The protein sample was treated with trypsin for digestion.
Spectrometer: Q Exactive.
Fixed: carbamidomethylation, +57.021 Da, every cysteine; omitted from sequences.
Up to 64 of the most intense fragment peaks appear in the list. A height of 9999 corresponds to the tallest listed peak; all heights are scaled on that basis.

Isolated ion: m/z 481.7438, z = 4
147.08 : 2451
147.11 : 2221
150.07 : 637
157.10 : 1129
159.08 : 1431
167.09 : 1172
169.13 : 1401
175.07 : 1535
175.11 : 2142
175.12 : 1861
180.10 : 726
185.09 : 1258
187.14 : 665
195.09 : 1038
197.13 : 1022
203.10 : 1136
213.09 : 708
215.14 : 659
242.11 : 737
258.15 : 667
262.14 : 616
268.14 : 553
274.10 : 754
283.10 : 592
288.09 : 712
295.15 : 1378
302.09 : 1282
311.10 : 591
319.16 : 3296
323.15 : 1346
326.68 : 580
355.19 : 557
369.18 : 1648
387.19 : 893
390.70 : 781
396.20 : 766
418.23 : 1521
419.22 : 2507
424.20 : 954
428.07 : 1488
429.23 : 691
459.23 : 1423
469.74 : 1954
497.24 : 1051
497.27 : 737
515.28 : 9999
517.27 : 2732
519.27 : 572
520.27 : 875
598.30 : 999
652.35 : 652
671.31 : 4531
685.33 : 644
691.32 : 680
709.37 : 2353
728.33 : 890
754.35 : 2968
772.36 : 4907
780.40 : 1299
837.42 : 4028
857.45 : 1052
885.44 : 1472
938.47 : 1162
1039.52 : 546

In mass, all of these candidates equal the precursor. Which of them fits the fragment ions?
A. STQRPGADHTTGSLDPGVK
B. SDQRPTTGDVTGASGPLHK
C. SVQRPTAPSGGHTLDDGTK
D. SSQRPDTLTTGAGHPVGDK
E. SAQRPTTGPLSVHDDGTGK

The answer is SSQRPDTLTTGAGHPVGDK, option D.

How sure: 99%
Ions assigned: 515.28 = y5, 772.36 = b7, 671.31 = b6, 837.42 = y9, 319.16 = y3, 754.35 = b7-H2O, 419.22 = y9^2+, 147.08 = a2, 709.37 = y7, 147.11 = y1, 175.11 = int. TT-CO, 469.74 = y10^2+, 369.18 = int. PVGD, 175.07 = b2, 418.23 = y4, 885.44 = b8, 159.08 = int. TG, 459.23 = b4, 169.13 = int. PV-CO, 323.15 = int. GAGH, 780.40 = y8, 185.09 = int. PD-CO, 167.09 = int. GH-CO, 938.47 = y10, 203.10 = int. TT, 157.10 = int. VG, 857.45 = a8, 195.09 = int. GH, 197.13 = int. PV, 520.27 = y11^2+, 390.70 = y8^2+, 497.27 = y5-H2O, 213.09 = int. PD, 258.15 = y5^2+, 187.14 = int. TL-CO, 215.14 = int. TL, 652.35 = y6, 262.14 = y2, 326.68 = y6^2+, 355.19 = y7^2+, 1039.52 = y11